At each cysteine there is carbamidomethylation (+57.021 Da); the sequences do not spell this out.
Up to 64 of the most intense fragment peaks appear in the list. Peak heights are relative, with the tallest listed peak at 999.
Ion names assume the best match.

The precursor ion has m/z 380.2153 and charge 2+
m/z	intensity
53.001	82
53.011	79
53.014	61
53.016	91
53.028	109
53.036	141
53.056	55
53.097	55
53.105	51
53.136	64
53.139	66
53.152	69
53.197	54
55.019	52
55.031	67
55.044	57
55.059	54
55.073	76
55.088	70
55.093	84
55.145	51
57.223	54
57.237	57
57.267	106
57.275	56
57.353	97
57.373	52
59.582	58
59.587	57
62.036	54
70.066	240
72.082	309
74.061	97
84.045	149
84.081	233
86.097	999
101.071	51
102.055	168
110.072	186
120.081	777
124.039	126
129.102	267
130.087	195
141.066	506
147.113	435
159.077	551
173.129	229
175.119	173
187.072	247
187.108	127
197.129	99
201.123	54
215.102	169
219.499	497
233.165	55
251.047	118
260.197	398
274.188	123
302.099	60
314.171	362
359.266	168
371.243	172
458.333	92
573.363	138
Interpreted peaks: 147.113 -> y1 +K; 260.197 -> y2 +L; 359.266 -> y3 +V; 458.333 -> y4 +V; 573.363 -> y5 +D; 187.072 -> b2 +GE; 302.099 -> b3 +D; 129.102 -> y1-H2O; 130.087 -> y1-NH3; 159.077 -> a2; 314.171 -> internal-DVV; 72.082 -> V immonium; 84.045 -> E-H2O immonium; 84.081 -> K-NH3 immonium; 86.097 -> L/I immonium; 102.055 -> E immonium
Leading candidate: GEDVVLK
Certainty: confident
Monoisotopic mass: 758.4174 Da; Intensity explained: 45%; Bond coverage: 5 of 6; From protein: Babos, isoform A (babos, Q9W258); Species: Drosophila melanogaster

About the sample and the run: Material from Drosophila melanogaster was analysed. The proteins had been digested by trypsin. The spectra come from Q Exactive HF, and fragmentation was by HCD.